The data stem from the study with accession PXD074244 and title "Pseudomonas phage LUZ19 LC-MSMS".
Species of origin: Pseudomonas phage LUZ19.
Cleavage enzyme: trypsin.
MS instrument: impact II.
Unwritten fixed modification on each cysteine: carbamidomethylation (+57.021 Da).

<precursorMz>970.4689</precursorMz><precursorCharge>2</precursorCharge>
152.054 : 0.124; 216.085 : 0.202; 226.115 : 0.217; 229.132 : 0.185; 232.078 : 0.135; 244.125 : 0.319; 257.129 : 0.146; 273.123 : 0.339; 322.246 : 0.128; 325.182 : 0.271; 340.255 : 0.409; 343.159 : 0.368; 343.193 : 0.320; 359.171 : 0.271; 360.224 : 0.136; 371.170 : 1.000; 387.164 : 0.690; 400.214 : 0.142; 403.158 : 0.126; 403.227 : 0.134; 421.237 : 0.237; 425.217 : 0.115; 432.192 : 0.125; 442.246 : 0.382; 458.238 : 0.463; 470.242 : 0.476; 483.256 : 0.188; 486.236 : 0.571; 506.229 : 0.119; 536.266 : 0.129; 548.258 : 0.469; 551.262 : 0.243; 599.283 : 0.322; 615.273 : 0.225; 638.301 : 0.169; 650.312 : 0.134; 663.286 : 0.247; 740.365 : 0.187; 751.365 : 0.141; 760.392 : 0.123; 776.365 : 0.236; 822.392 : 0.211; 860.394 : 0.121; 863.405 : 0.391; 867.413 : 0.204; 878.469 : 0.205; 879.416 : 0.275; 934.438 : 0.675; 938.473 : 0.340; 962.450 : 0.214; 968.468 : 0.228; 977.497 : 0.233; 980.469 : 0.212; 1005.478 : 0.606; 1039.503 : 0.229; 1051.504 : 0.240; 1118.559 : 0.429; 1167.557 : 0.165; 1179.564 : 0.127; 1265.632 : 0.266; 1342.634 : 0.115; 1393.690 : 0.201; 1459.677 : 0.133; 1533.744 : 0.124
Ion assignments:
* 548.26 = y4
* 663.29 = y5
* 776.37 = y6
* 863.41 = y7
* 934.44 = y8
* 1005.48 = y9
* 1118.56 = y10
* 1265.63 = y11
* 1393.69 = y12
* 244.13 = b2
* 343.19 = b3
* 400.21 = b4
* 822.39 = b7
* 551.26 = y10-NH3++
* 1533.74 = y14-CH4SO
* 226.12 = b2-H2O
* 325.18 = b3-H2O
* 483.26 = b5-CH4SO
* 938.47 = p-CH4SO++
* 432.19 = int. VGM[Oxidation]Q
Likeliest peptide: DKVGM[Oxidation]QFLAASLDMNQR - confident
Precursor mass error: -3.1 ppm
Backbone bonds with an ion: 12 of 16
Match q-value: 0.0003
Protein: Internal virion protein (gp36, A9J7C3)
Protein positions: 238-254
Organism: Pseudomonas phage
Order not shown by the fragments: D1-K2, M14-R17